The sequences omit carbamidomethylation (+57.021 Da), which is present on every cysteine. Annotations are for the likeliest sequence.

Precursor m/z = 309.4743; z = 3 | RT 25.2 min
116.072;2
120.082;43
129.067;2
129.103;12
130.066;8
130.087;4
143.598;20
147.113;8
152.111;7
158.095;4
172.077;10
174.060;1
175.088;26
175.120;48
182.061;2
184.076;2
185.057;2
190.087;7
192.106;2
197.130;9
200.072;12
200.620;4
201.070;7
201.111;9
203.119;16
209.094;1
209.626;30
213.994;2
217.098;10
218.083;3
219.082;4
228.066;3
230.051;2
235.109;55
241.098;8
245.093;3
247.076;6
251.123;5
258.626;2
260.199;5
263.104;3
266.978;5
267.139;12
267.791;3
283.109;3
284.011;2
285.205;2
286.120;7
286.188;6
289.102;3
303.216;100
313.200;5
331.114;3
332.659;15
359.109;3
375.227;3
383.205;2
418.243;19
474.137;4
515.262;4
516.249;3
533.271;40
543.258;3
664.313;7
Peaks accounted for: 303.216 (y2+) | 235.109 (a2+) | 175.120 (y1+) | 120.082 (immonium F) | 533.271 (y4+) | 209.626 (y3++) | 143.598 (y2-NH3++) | 418.243 (y3+) | 332.659 (y5++) | 267.139 (y4++) | 201.111 (y3-NH3++) | 152.111 (y2++) | 664.313 (y5+) | 286.188 (y2-NH3+) | 247.076 (internal MD) | 158.095 (y1-NH3+) | 200.620 (y3-H2O++) | 515.262 (y4-H2O+) | 219.082 (internal MD-CO) | 263.104 (b2+) | 245.093 (b2-H2O+) | 516.249 (y4-NH3+) | 258.626 (y4-NH3++) | 285.205 (y2-H2O+)
Candidates, best first:
* DFMDDKR	98%
Mods: none
Elemental formula: C38H59N11O14S
Precursor mass error: +5.1 ppm
Intensity explained: 67%
Bond coverage: 5 of 6
Organism: Homo sapiens
Neutral mass: 925.401 Da

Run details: This sample is of Homo sapiens origin. Digest: trypsin. The data were collected using HCD fragmentation.